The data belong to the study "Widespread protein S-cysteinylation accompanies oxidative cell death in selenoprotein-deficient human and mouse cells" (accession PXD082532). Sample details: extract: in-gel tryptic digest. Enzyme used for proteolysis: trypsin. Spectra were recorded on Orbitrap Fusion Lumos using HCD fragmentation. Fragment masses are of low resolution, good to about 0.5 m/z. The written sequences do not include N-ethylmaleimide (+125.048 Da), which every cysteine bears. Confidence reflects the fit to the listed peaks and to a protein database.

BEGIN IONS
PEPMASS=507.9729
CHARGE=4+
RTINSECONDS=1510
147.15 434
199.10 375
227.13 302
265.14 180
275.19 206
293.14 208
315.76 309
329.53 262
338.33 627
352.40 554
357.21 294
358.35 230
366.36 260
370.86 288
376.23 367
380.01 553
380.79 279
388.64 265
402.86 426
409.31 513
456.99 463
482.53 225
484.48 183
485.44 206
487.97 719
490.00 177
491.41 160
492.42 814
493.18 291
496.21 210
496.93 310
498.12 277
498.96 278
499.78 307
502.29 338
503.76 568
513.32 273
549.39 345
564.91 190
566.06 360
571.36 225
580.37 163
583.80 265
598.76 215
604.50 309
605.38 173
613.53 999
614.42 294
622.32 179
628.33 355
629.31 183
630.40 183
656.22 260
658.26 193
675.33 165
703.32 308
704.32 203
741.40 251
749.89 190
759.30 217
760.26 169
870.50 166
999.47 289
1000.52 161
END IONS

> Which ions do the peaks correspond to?
147.15 -> y1 | 275.19 -> y3 | 376.23 -> y4 | 513.32 -> y5 | 628.33 -> y6 | 741.40 -> y7 | 870.50 -> y8 | 999.47 -> y9 | 564.91 -> y10^2 | 613.53 -> y11^2 | 703.32 -> b5 | 352.40 -> b5^2 | 402.86 -> b6^2 | 580.37 -> b9^2 | 759.30 -> b12^2 | 491.41 -> y9-18^2 | 571.36 -> b9-18^2 | 749.89 -> b12-18^2 | 675.33 -> a5 | 409.31 -> y11^3 or a3 | 503.76 -> parent-18^4 | 629.31 -> y6+i | 1000.52 -> y9+i

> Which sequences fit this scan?
CHAEHTPEEEIDHTGAK [secure]

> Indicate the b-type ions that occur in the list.
b5, b6, b9 and b12.

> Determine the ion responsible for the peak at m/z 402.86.
The peak at m/z 402.86 belongs to b6^2, i.e. the first 6 residues (CHAEHT), charge 2+.

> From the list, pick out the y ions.
y1, y3, y4, y5, y6, y7, y8, y9, y10 and y11.

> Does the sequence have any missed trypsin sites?
Zero missed sites.